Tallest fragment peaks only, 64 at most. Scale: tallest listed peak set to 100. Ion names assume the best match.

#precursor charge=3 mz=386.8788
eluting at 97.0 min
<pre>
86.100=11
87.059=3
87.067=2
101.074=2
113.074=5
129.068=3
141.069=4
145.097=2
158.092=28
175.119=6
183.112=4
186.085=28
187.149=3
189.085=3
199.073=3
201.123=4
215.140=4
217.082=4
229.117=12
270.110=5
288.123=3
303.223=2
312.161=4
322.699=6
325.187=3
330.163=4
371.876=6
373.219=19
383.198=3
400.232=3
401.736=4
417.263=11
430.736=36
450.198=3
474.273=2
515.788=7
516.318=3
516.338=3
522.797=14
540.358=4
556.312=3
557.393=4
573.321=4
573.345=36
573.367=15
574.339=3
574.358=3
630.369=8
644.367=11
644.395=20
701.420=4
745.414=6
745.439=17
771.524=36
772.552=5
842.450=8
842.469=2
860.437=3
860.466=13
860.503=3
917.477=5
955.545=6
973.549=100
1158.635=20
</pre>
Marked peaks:
| m/z | ion |
|---|---|
| 158.092 | a2 |
| 175.119 | y1 |
| 186.085 | b2 |
| 199.073 | internal-DT-H2O |
| 201.123 | internal-LD-CO |
| 217.082 | internal-DT |
| 229.117 | internal-LD |
| 270.110 | internal-DTA-H2O |
| 288.123 | internal-DTA |
| 322.699 | y6^2 |
| 325.187 | y9^3 |
| 373.219 | y7^2 |
| 400.232 | y3-NH3 |
| 417.263 | y3 |
| 430.736 | y8^2 |
| 516.318 | y4 |
| 522.797 | y10^2 |
| 556.312 | y5-NH3 |
| 573.345 | y5 |
| 644.395 | y6 |
| 745.439 | y7 |
| 842.450 | y8-H2O |
| 860.466 | y8 |
| 955.545 | y9-H2O |
| 973.549 | y9 |
| 1158.635 | precursor |
Top candidate: [Carbamidomethyl]-GALDTAGVNKR, probability 85%
Mods: carbamidomethylation on the N-terminus
Formula: C47H83N17O17
Precursor mass error: -0.6 ppm
Intensity explained: 67%
Cleavages seen: 9 of 10
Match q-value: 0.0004
Organism: Helicobacter pylori
Precursor neutral mass: 1157.615 Da
Order not fixed by the main ion series: N9-K10

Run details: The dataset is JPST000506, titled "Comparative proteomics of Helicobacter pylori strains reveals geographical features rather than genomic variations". Recorded for this sample: organism: Helicobacter pylori. The digesting enzyme was trypsin.